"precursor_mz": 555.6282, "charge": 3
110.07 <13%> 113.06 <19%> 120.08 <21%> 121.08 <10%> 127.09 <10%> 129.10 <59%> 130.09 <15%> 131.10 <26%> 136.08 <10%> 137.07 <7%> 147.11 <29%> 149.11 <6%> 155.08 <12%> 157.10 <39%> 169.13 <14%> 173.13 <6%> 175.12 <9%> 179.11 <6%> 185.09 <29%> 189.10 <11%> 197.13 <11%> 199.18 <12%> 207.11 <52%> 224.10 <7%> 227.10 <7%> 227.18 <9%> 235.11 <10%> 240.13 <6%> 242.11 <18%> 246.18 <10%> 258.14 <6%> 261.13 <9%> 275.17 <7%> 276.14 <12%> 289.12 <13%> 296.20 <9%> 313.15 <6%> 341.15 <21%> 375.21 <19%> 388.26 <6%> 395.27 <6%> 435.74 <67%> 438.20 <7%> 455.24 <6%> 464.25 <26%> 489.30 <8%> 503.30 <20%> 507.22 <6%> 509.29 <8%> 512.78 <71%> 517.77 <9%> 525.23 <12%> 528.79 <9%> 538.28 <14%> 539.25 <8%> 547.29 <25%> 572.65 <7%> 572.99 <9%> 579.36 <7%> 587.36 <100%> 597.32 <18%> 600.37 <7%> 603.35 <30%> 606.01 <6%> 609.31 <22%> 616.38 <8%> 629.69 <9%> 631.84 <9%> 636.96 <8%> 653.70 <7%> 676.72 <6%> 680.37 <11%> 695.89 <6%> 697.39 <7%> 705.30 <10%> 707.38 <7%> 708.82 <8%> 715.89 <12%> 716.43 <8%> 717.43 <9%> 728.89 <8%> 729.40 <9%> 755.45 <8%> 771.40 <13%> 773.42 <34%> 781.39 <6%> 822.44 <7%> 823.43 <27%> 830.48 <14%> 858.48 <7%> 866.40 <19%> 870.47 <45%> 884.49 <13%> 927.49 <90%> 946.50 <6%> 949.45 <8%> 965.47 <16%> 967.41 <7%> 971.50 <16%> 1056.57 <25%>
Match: SFM[+15.9949]KVPENINTLQK [very strong, 99%]
Mods: oxidation on M3; Precursor error: +1.5 ppm; Share of listed intensity explained: 22%; Cleavages seen: 9 of 13; Measured neutral mass: 1663.863 Da
Marked peaks: y(1) at 147.11, y(2) at 275.17, y(3) at 388.26, y(4) at 489.30, y(5) at 603.35, y(6) at 716.43, y(7) at 830.48, y(9) at 1056.57, y(9)²⁺ at 528.79, y(12)²⁺ at 715.89, b(2) at 235.11, b(5) at 609.31, b(8) at 949.45, y(1)-H2O at 129.10, y(1)-NH3 at 130.09, y(2)-NH3 at 258.14, y(12)-NH3²⁺ at 707.38, b(7)-CH4SO at 771.40, a(2) at 207.11, imm. F at 120.08

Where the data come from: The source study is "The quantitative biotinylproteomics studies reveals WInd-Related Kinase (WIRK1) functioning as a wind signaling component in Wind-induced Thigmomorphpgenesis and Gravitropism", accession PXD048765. The sample was prepared from Arabidopsis thaliana. The sample: material: aerial parts; treatment: wind 4 m/s for 5 min; genotype: MKK2-TurboID transgenic. Spectra were acquired on Orbitrap Fusion Lumos.